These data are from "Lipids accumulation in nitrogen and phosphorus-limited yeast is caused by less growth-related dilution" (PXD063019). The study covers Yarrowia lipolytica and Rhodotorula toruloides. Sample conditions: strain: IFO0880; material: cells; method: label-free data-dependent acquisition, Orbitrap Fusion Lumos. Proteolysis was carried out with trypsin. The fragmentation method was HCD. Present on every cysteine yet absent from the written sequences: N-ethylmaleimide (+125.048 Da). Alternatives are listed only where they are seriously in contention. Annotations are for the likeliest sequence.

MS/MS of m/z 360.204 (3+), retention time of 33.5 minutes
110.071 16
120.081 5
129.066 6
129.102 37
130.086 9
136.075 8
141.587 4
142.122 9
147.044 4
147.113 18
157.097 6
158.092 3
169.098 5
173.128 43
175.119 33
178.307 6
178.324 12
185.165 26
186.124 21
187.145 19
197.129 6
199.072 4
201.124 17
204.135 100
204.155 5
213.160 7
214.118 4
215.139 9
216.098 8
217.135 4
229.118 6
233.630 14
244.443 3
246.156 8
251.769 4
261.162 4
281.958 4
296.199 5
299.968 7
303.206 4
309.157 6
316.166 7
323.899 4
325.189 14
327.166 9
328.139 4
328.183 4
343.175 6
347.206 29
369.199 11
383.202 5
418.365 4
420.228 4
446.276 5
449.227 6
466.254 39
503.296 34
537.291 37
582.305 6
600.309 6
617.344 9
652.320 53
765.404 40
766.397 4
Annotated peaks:
y6	652.320
y7	765.404
y4	466.254
y5	537.291
y1	175.119
a2	187.145
imm. H	110.071
y4(2+)	233.630
y3	369.199
b2	215.139
y4-NH3	449.227
b2-H2O	197.129
y7(2+)	383.202
b3-H2O	296.199
y1-NH3	158.092
Match: ITVIDAPGHR
Reliability: confident, 99%
Alternative assignments: none
Formula: C47H79N15O14 | Matched intensity: 34% | Bonds covered: 7 of 9 | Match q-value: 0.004 | Precursor neutral mass: 1077.590 Da | Cleavage: one end was not made by the enzyme | Order not fixed by the main ion series: I1-T2, G8-H9